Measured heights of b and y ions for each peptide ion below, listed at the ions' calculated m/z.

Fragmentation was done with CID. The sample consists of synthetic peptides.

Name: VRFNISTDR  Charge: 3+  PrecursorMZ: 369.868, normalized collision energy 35
128.592	1	b2^2+
175.119	1	y1
196.100	2	y3^2+
239.616	21	y4^2+
256.177	2	b2
259.148	3	b4^2+
290.146	4	y2
296.158	3	y5^2+
315.690	62	b5^2+
359.206	79	b6^2+
391.194	54	y3
403.245	1	b3
409.730	1	b7^2+
426.714	4	y7^2+
467.243	1	b8^2+
478.226	100	y4
504.765	1	y8^2+
517.288	29	b4
591.310	1	y5
630.372	19	b5
705.353	1	y6
717.404	1	b6

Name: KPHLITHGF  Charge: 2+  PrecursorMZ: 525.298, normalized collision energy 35
166.086	8	y1
223.108	7	y2
226.155	42	b2
231.111	2	y4^2+
287.653	4	y5^2+
295.195	2	b5^2+
344.195	1	y6^2+
360.167	8	y3
363.214	4	b3
412.724	36	y7^2+
414.248	30	b7^2+
442.759	100	b8^2+
461.214	41	y4
461.251	41	y8^2+
476.298	9	b4
574.298	8	y5
589.382	10	b5
687.382	10	y6
690.430	7	b6
824.441	62	y7
827.489	6	b7
884.510	5	b8
921.494	9	y8

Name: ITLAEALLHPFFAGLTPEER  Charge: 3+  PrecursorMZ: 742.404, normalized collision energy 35
215.139	3	b2
217.106	1	y3^2+
304.162	6	y2
328.223	2	b3
399.260	10	b4
401.209	2	y7^2+
433.204	1	y3
510.261	5	y9^2+
528.303	4	b5
530.257	83	y4
530.313	83	b10^2+
599.340	9	b6
603.848	11	b11^2+
631.305	69	y5
632.322	100	y11^2+
677.382	19	b12^2+
700.852	31	y12^2+
712.424	17	b7
712.900	46	b13^2+
797.953	44	b15^2+
801.410	56	y7
825.508	21	b8
849.454	49	y15^2+
872.447	27	y8
897.003	3	b17^2+
913.975	31	y16^2+
962.567	51	b9
1019.516	18	y9
1056.560	7	y19^2+
1059.620	1	b10
1206.688	11	b11
1263.637	9	y11
1353.757	7	b12
1424.794	3	b13
1481.815	3	b14
1695.947	2	b16

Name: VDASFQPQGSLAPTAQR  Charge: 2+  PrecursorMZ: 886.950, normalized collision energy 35
286.140	1	b3
303.178	3	y2
373.172	3	b4
374.215	3	y3
422.238	1	y8^2+
475.262	2	y4
520.240	6	b5
563.304	5	y11^2+
572.315	100	y5
627.333	4	y12^2+
643.352	37	y6
648.299	22	b6
700.868	6	y13^2+
744.384	6	y14^2+
745.352	4	b7
756.436	8	y7
779.902	8	y15^2+
837.416	2	y16^2+
843.468	17	y8
873.410	7	b8
900.490	10	y9
930.432	3	b9
1017.464	3	b10
1028.548	1	y10
1125.601	95	y11
1130.548	12	b11
1201.585	47	b12
1253.660	16	y12
1298.638	1	b13
1399.685	2	b14
1400.728	2	y13
1470.722	3	b15
1598.781	2	b16

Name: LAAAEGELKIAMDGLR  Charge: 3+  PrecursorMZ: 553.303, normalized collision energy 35
173.116	1	y3^2+
175.119	1	y1
185.128	6	b2
256.166	2	b3
288.203	1	y2
296.150	1	y5^2+
327.203	1	b4
331.668	1	y6^2+
345.224	2	y3
388.210	1	y7^2+
442.248	4	b9^2+
452.258	1	y8^2+
456.245	2	b5
460.251	3	y4
498.790	3	b10^2+
508.800	4	y9^2+
513.267	1	b6
534.308	3	b11^2+
573.321	1	y10^2+
591.292	5	y5
599.829	1	b12^2+
601.832	6	y11^2+
642.309	1	b7
657.342	3	b13^2+
662.329	5	y6
666.353	10	y12^2+
685.853	1	b14^2+
701.872	14	y13^2+
737.390	100	y14^2+
742.395	1	b15^2+
755.393	2	b8
772.909	17	y15^2+
775.413	4	y7
883.488	2	b9
903.508	1	y8
996.572	1	b10
1016.592	1	y9
1067.609	1	b11

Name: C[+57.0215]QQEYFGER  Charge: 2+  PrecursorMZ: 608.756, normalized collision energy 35
175.119	2	y1
289.096	32	b2
304.162	3	y2
336.161	1	y5^2+
361.183	39	y3
417.155	17	b3
464.712	2	y7^2+
508.251	57	y4
528.741	7	y8^2+
546.198	33	b4
671.315	60	y5
709.261	11	b5
800.357	58	y6
856.329	9	b6
913.351	2	b7
928.416	100	y7
1042.393	6	b8
1056.474	1	y8

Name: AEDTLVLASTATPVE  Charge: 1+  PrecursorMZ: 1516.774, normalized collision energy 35
445.229	1	y4
516.266	1	y5
530.246	1	b5
629.314	3	b6
704.346	3	y7
742.398	5	b7
775.383	4	y8
813.435	23	b8
888.467	5	y9
900.467	12	b9
987.536	2	y10
1001.515	9	b10
1072.552	13	b11
1100.620	1	y11
1173.600	100	b12
1201.667	1	y12
1270.652	2	b13
1316.694	1	y13
1369.721	14	b14
1445.737	1	y14

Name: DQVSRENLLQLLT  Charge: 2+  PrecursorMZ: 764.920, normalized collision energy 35
233.150	1	y2
244.093	1	b2
343.161	1	b3
346.234	2	y3
358.172	1	b6^2+
430.193	1	b4
474.292	5	y4
528.278	1	b9^2+
586.294	1	b5
587.376	4	y5
592.307	16	b10^2+
593.843	1	y10^2+
648.849	67	b11^2+
700.460	1	y6
705.391	100	b12^2+
707.407	1	y12^2+
715.337	1	b6
814.503	1	y7
829.380	2	b7
942.464	10	b8
943.546	3	y8
1055.548	18	b9
1099.647	1	y9
1183.607	12	b10
1186.679	1	y10
1285.747	1	y11
1296.691	5	b11

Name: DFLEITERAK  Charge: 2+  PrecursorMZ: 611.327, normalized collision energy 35
218.150	3	y2
263.103	43	b2
302.674	1	y5^2+
359.216	6	y6^2+
374.251	24	y3
376.187	25	b3
503.294	25	y4
505.229	35	b4
538.275	1	b9^2+
604.341	45	y5
618.313	4	b5
717.425	100	y6
719.361	7	b6
846.468	80	y7
848.404	3	b7
959.552	22	y8
1004.505	10	b8
1075.542	16	b9
1106.620	1	y9

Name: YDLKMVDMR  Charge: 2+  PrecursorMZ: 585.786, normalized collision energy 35
175.119	2	y1
279.098	3	b2
306.159	98	y2
326.151	1	y5^2+
326.162	1	b5^2+
390.199	2	y6^2+
392.182	2	b3
421.186	4	y3
433.210	2	b7^2+
446.741	39	y7^2+
498.730	2	b8^2+
504.254	3	y8^2+
520.255	9	y4
520.277	9	b4
651.295	27	y5
651.317	27	b5
750.385	5	b6
779.390	7	y6
865.412	100	b7
892.474	3	y7
996.453	1	b8
1007.501	1	y8